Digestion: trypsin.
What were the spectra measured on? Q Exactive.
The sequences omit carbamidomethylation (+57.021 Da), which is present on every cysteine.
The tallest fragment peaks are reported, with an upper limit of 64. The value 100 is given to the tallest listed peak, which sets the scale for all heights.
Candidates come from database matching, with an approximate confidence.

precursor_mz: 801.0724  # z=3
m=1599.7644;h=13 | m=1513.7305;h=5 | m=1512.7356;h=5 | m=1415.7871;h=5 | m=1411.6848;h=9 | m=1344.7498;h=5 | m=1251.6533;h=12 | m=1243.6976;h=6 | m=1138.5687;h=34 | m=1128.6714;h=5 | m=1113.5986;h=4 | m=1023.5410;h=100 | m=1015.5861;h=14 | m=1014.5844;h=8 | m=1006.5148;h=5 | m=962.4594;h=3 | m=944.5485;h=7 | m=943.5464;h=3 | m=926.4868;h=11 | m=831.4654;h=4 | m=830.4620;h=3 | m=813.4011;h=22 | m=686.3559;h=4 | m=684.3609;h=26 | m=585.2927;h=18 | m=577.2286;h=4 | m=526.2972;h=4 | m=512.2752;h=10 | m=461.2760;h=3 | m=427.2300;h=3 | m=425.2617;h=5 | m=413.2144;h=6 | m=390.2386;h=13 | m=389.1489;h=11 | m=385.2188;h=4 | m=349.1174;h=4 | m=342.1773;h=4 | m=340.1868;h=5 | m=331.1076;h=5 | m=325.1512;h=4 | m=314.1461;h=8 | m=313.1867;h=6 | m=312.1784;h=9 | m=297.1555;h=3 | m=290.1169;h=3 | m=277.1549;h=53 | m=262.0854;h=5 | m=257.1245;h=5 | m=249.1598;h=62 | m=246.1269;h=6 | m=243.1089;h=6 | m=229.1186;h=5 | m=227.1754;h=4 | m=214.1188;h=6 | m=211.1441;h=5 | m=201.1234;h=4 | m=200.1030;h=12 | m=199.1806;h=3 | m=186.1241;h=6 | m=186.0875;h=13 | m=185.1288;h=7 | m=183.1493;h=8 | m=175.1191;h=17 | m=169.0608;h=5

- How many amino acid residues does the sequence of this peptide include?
  It contains 20 residues.

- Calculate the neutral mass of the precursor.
  Computed: 2400.195 Da. Method: (m/z − 1.00728) × 3.

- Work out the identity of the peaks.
  y1 at 175.1191 | internal PL-CO at 183.1493 | internal LA at 185.1288 | internal NV-CO at 186.1241 | internal LL-CO at 199.1806 | internal AQ at 200.1030 | internal ID-CO at 201.1234 | internal PL at 211.1441 | internal NV at 214.1188 | internal LL at 227.1754 | internal ID at 229.1186 | internal QN at 243.1089 | a2 at 249.1598 | internal TC at 262.0854 | b2 at 277.1549 | y2 at 312.1784 | internal LAQ at 313.1867 | internal AQN at 314.1461 | internal STC-H2O at 331.1076 | internal PLE at 340.1868 | internal QNV at 342.1773 | internal STC at 349.1174 | internal CID at 389.1489 | b3 at 390.2386 | internal AQNV at 413.2144 | y3 at 425.2617 | internal LAQN at 427.2300 | b4 at 461.2760 | y8²⁺ at 512.2752 | y4 at 585.2927 | y5 at 684.3609 | b6-NH3 at 686.3559 | y6 at 813.4011 | y7 at 926.4868 | y16-NH3²⁺ at 962.4594 | y8-NH3 at 1006.5148 | y8 at 1023.5410 | y9 at 1138.5687 | y10 at 1251.6533 | y11 at 1411.6848 | y12 at 1512.7356 | y12+i at 1513.7305 | y13 at 1599.7644

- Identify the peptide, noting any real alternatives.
  YLLAQNVSTCIDPLEVCLHR, probability 99%
Likely interfering peptide: GQATDIAIQAEEILK, 2+, precursor 800.43. Ions: b2 at 186.0875 | b3 at 257.1245 | y7 at 830.4620 | y8 at 943.5464 | y9 at 1014.5844